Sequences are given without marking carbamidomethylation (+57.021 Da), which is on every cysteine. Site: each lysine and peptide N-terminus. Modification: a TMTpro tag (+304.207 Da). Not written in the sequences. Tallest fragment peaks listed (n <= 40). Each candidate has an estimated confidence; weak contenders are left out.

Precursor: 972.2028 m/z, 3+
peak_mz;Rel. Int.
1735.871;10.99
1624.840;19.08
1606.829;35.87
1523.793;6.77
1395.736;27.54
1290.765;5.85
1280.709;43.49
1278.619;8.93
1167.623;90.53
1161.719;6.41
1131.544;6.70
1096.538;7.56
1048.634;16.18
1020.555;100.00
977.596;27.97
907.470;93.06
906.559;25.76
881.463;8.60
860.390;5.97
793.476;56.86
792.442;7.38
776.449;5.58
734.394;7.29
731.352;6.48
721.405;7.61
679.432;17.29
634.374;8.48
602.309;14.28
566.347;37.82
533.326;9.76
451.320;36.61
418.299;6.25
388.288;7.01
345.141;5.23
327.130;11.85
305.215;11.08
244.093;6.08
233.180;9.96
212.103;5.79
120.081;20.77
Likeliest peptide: LDTSADLFLDQTELAAINLDK (very high, 99%)
Modified residues: only the fixed ones
Calculated mass: 2913.5832 Da
Intensity explained: 90%
Cleavages seen: 20 of 20
Precursor neutral mass: 2913.587 Da
Order not fixed by the main ion series: none
Peak identities:
- b(7), 1020.555
- b(6), 907.470
- b(8), 1167.623
- y(4), 793.476
- b(9), 1280.709
- y(2), 566.347
- y(1), 451.320
- b(12)-H2O, 1606.829
- y(6), 977.596
- b(10), 1395.736
- y(5), 906.559
- imm(F), 120.081
- b(12), 1624.840
- y(3), 679.432
- y(7), 1048.634
- int. DQT-H2O, 327.130
- whole tag, 305.215
- b(13)-H2O, 1735.871
- b(2), 533.326
- b(3), 634.374
- b(4), 721.405
- b(5), 792.442
- b(11), 1523.793
- y(8), 1161.719
- b(1), 418.299
- int. DQ, 244.093
- y(9), 1290.765
- y(4)-NH3, 776.449
- int. DQT, 345.141

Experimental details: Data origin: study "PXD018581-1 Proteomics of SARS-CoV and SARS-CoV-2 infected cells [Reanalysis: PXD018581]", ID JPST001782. The digesting enzyme was trypsin. The mass spectrometer was Q Exactive HF-X.